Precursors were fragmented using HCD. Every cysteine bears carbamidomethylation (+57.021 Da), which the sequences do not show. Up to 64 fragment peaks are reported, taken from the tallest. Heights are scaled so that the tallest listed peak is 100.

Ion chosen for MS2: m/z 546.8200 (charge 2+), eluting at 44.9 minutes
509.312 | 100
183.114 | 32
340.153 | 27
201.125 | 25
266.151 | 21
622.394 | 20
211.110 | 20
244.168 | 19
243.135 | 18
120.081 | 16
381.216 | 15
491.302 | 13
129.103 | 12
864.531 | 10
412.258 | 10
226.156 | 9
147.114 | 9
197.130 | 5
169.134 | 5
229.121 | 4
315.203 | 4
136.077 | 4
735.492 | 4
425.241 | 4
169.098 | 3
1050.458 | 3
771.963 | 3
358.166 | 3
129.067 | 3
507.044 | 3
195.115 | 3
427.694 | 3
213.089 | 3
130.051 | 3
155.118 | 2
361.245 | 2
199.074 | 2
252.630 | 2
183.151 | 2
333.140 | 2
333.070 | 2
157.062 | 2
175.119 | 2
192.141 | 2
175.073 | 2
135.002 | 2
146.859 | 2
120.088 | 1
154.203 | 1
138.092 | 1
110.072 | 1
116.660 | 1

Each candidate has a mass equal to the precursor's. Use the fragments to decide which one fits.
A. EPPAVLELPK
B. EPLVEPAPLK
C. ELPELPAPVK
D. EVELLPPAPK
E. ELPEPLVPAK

Answer: D
Matched fragment ions of the b and y series: 2 for A, 1 for B, 2 for C, 9 for D and 3 for E.

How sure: 0.99
Peaks accounted for:
m/z 129.103: y1-H2O
m/z 147.114: y1
m/z 169.098: internal-PA
m/z 195.115: internal-PP
m/z 201.125: a2
m/z 211.110: b2-H2O
m/z 226.156: y2-H2O
m/z 229.121: b2
m/z 243.135: internal-EL
m/z 244.168: y2
m/z 266.151: internal-PPA
m/z 315.203: y3
m/z 340.153: b3-H2O
m/z 358.166: b3
m/z 412.258: y4
m/z 509.312: y5
m/z 622.394: y6
m/z 735.492: y7
m/z 864.531: y8